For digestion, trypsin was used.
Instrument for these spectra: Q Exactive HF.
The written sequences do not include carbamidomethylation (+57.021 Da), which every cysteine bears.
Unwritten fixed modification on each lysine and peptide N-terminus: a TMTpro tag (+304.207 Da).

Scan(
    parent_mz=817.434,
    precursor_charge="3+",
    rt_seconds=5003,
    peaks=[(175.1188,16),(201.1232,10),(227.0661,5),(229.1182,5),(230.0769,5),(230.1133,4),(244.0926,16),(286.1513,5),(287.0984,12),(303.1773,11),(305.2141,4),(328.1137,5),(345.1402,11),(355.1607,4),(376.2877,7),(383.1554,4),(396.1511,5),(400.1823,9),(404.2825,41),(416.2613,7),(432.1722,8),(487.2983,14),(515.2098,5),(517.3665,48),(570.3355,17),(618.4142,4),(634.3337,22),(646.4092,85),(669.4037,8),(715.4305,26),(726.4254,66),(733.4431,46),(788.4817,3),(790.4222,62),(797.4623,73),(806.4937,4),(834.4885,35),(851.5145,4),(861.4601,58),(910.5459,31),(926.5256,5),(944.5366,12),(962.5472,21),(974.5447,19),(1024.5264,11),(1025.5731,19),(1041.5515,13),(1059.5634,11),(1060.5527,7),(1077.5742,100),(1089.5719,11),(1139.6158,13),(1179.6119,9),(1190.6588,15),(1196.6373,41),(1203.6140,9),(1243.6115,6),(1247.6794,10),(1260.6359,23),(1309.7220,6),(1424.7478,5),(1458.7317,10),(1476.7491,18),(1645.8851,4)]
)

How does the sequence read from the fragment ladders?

For precursor m/z 817.434 and charge 3+: neutral mass 2449.280 Da.

y ions in order from the C-terminus, measured from water plus a proton (19.018):
y1 175.1188: +156.1010 = R
y2 303.1773: +128.0585 = Q
y3 416.2613: +113.0840 = L/I
y4 487.2983: +71.0370 = A
y5 634.3337: +147.0354 = M(+15.99)
y(n) 790.4222: +156.0885 = a gap (could be R, or G + V, in either order)
y(n) 861.4601: +71.0379 = A
y(n) 974.5447: +113.0846 = L/I
y(n) 1089.5719: +115.0272 = D
y(n) 1203.6140: +114.0421 = N
y(n) 1260.6359: +57.0219 = G
How far from the last y ion to MH+? 1189.65 = an unassigned stretch

From the N-terminus, the b series, with one proton (1.007) as its origin:
b1 404.2825: +403.2752 = V with the terminal +304.21
b2 517.3665: +113.0840 = L/I
b3 646.4092: +129.0427 = E
b4 733.4431: +87.0339 = S
b5 834.4885: +101.0454 = T
b6 962.5472: +128.0587 = Q
b7 1077.5742: +115.0270 = D
b8 1190.6588: +113.0846 = L/I
b9 1247.6794: +57.0206 = G
b11 1476.7491: +229.0697 = a gap (could be D + N, in either order)

What the steps support is VLESTQDLGNDLA[156.0885 Da]M[+15.9949]ALQR; they leave the rest open. I and L are not distinguished.

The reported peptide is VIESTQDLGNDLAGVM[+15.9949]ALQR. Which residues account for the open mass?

GV accounts for the 156.0885 gap (calc. 156.090).
The whole peptide comes to 2449.281 Da, against 2449.280 measured.

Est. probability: 99%
Assigned peaks: y1 at 175.1188, DL-CO internal at 201.1232, DL internal at 229.1182, ND internal at 230.0769, TQ internal at 230.1133, QD internal at 244.0926, y2-NH3 at 286.1513, GND internal at 287.0984, y2 at 303.1773, cleaved tag at 305.2141, TQD internal at 345.1402, a1 at 376.2877, DLGN internal at 400.1823, b1 at 404.2825, y3 at 416.2613, STQD internal at 432.1722, y4 at 487.2983, b2 at 517.3665, y5-CH4SO at 570.3355, a3 at 618.4142, y5 at 634.3337, b3 at 646.4092, y6-CH4SO at 669.4037, b4-H2O at 715.4305, y7-CH4SO at 726.4254, b4 at 733.4431, y7 at 790.4222, y8-CH4SO at 797.4623, a5 at 806.4937, b5 at 834.4885, y8 at 861.4601, y9-CH4SO at 910.5459, b6-H2O at 944.5366, b6 at 962.5472, y9 at 974.5447, y10-CH4SO at 1025.5731, b7-H2O at 1059.5634, b7-NH3 at 1060.5527, b7 at 1077.5742, y10 at 1089.5719, y11-CH4SO at 1139.6158, b8 at 1190.6588, y12-CH4SO at 1196.6373, y11 at 1203.6140, y12-NH3 at 1243.6115, b9 at 1247.6794, y12 at 1260.6359, y13-CH4SO at 1309.7220, y14-CH4SO at 1424.7478, b11-H2O at 1458.7317, b11 at 1476.7491